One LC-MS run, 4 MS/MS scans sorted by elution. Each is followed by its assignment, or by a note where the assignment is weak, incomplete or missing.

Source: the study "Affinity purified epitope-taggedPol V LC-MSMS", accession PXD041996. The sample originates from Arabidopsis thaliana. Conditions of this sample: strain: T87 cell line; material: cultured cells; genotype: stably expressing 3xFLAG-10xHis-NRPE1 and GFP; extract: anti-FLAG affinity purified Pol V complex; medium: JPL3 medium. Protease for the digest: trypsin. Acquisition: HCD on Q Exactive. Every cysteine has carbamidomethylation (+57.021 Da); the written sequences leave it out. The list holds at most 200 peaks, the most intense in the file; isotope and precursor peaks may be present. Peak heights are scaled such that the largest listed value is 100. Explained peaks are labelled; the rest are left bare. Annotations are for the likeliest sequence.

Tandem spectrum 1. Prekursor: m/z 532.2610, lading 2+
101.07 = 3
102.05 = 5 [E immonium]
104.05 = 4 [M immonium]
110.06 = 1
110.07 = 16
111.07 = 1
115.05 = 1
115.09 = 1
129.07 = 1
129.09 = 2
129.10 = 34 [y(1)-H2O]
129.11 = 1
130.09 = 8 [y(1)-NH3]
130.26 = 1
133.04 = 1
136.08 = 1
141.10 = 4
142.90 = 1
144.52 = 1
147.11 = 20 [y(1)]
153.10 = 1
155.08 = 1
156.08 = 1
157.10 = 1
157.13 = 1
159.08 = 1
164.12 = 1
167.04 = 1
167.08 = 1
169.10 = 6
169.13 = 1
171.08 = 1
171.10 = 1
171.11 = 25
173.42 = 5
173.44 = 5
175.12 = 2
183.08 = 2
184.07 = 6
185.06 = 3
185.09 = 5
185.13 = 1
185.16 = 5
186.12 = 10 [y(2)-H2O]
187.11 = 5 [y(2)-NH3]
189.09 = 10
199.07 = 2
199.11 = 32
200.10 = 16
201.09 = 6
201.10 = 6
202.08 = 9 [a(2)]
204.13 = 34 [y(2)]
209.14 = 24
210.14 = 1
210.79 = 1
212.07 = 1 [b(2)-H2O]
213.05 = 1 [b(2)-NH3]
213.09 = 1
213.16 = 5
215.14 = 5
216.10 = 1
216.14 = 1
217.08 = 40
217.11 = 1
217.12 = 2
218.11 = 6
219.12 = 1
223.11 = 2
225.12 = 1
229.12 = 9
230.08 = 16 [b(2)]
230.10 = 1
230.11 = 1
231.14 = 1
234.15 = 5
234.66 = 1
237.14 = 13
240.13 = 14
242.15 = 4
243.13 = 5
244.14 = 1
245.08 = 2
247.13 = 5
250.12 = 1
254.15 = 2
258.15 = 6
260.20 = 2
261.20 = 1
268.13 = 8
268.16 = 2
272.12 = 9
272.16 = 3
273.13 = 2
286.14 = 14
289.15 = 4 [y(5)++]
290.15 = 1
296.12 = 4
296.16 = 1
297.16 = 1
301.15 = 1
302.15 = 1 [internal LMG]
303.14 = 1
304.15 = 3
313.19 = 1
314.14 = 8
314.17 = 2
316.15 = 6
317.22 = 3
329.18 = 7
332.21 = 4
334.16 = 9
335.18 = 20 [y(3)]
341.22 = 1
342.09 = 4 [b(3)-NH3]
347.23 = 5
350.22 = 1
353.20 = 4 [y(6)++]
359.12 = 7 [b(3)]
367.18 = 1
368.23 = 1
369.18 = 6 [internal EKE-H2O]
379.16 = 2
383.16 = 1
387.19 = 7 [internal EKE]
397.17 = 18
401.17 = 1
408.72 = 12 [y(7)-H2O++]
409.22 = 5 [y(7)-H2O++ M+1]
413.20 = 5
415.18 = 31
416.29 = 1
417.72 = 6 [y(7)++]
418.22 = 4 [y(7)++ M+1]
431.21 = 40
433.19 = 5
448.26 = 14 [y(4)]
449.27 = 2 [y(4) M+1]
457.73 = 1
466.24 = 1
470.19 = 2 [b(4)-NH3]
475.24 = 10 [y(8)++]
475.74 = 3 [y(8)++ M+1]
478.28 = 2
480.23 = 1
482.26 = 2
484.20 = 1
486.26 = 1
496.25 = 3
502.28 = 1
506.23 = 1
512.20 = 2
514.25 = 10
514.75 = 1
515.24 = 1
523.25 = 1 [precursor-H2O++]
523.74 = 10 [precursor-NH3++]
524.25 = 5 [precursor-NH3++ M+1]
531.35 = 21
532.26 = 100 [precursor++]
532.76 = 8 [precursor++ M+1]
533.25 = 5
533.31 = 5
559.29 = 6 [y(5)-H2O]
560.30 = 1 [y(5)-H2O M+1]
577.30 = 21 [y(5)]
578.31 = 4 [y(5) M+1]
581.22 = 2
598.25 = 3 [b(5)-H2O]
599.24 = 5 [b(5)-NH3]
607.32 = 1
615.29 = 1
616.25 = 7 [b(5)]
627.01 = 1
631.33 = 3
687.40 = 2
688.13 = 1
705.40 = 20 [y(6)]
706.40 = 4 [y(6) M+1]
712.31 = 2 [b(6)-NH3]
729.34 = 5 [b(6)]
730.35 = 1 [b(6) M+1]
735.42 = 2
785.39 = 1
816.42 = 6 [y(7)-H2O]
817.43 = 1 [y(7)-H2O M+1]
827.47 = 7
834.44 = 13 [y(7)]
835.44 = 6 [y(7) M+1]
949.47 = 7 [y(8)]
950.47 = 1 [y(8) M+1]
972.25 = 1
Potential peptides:
  NDEKELMGK (99%)
Modifications: none
Formula: C43H74N12O17S

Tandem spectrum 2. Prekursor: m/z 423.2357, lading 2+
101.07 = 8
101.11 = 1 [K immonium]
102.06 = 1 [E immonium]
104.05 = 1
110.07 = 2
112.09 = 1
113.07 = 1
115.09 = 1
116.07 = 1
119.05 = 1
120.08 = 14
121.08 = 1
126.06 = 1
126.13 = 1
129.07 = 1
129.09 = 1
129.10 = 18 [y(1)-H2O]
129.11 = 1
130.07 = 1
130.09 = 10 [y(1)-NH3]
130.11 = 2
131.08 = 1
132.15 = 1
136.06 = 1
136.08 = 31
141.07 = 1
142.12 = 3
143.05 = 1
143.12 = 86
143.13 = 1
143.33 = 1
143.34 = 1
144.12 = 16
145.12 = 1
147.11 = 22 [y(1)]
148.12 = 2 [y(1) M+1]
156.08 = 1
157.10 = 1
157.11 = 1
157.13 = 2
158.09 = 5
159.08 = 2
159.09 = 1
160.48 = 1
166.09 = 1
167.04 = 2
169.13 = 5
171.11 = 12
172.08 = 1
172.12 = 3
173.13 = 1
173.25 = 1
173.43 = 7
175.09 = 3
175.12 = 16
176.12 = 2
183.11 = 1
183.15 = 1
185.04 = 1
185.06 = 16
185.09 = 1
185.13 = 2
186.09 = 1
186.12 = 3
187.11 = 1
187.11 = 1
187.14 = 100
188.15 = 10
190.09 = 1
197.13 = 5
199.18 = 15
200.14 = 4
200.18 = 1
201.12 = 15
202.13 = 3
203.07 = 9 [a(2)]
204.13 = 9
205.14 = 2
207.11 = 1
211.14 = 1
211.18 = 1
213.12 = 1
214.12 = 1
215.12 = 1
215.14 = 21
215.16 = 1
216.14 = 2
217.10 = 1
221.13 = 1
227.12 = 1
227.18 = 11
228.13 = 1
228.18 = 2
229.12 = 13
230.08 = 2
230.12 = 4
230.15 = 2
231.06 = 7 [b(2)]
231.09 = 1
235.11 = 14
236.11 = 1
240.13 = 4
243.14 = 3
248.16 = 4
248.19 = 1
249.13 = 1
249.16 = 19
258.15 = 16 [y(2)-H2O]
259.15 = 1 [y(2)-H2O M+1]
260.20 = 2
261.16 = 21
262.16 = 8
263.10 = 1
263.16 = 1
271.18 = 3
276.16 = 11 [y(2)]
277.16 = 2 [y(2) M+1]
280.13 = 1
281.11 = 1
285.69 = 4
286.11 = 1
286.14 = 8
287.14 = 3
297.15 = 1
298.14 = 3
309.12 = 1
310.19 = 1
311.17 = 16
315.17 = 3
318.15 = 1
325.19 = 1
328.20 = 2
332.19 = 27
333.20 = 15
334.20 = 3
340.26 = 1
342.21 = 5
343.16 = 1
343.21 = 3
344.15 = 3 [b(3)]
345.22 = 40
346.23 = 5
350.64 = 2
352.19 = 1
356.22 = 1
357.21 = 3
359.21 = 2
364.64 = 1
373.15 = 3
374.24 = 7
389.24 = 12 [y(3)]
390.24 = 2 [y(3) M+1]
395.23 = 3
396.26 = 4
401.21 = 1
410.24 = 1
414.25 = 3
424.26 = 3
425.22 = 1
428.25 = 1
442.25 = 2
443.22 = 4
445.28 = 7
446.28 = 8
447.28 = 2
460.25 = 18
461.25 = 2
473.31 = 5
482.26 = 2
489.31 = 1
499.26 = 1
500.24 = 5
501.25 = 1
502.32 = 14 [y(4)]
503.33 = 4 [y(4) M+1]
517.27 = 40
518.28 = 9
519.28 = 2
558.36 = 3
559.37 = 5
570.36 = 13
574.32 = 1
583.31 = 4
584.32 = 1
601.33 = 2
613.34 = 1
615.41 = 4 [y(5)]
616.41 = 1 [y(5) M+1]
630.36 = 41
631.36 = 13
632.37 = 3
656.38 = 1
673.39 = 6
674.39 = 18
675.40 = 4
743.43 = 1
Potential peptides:
  DDILLEK (50%)
  DDLILEK (15%)

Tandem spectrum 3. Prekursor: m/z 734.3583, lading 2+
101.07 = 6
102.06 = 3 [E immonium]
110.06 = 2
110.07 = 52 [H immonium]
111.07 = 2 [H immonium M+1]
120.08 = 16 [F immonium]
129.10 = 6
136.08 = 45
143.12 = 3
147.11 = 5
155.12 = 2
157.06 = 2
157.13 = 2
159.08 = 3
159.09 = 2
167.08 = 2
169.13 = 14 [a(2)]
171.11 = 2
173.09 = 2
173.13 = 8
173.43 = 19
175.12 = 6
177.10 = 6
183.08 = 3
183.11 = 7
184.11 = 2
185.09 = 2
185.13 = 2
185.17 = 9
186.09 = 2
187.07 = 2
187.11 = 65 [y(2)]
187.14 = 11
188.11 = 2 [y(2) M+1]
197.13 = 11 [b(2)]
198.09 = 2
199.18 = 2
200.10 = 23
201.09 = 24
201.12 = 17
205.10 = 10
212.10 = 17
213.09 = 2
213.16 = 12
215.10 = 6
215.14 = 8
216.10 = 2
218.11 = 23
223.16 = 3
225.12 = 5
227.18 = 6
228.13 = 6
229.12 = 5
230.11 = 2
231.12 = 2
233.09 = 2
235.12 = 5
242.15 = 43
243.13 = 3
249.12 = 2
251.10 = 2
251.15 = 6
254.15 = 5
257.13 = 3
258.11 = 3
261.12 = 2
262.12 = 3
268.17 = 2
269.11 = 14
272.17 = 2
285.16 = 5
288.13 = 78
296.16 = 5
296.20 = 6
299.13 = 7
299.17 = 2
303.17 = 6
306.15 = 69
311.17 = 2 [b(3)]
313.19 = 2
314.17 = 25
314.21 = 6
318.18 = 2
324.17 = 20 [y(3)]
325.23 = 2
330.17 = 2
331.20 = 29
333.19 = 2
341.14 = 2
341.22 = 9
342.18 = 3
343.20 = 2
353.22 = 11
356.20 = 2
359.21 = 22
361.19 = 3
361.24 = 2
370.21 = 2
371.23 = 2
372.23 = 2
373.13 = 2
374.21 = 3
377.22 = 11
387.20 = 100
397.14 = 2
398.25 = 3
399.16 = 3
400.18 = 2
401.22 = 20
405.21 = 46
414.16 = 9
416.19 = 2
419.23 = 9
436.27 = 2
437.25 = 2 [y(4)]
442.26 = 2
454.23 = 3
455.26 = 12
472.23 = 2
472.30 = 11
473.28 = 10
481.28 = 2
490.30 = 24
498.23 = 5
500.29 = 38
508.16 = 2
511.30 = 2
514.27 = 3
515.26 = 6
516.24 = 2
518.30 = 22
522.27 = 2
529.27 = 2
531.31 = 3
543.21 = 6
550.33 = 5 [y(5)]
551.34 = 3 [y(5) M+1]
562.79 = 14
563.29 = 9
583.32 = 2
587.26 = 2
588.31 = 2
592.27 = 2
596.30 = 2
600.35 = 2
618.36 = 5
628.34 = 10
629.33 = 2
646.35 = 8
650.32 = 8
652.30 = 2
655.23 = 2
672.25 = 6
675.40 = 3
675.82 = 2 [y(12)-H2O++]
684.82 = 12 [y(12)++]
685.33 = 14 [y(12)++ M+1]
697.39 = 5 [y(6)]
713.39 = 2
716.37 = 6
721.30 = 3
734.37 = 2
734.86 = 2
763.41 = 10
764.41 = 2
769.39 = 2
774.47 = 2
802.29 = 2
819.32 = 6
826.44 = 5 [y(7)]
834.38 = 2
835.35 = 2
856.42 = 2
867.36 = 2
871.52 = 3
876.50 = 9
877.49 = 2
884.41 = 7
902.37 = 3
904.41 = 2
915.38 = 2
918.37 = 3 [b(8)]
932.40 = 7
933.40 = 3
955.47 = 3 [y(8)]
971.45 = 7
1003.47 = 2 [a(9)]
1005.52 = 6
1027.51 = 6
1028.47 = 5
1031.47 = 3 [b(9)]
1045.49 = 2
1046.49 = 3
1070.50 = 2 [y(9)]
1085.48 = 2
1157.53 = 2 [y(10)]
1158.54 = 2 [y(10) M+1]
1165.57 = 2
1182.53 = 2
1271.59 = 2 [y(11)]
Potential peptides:
  VPNSDEEFLLHPA (65%)

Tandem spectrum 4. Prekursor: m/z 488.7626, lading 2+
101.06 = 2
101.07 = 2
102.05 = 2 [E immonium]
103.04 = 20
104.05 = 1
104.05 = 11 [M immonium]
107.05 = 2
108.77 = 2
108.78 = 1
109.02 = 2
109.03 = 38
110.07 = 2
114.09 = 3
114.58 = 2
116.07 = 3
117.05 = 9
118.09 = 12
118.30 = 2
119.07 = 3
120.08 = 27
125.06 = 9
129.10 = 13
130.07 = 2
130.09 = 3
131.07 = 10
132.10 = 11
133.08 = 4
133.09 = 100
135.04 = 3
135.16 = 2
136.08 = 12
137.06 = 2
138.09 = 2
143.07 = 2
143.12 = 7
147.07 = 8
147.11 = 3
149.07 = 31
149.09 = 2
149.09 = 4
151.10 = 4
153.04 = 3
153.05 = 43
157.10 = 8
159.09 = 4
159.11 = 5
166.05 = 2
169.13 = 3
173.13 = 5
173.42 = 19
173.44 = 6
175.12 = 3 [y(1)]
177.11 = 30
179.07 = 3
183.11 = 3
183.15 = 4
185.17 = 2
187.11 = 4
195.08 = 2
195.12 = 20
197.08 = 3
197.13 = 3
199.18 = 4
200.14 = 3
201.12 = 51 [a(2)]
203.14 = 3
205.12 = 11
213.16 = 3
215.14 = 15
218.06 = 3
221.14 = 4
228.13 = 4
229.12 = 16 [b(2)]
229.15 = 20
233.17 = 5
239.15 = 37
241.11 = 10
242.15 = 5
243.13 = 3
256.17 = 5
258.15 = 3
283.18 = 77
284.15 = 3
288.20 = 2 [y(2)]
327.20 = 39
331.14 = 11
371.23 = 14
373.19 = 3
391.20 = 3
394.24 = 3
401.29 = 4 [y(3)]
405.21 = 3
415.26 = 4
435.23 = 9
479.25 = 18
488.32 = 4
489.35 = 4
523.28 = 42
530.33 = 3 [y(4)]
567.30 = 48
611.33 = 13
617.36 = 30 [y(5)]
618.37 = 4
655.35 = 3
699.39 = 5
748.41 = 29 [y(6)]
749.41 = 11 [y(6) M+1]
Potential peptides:
  DLMSELLR (75%)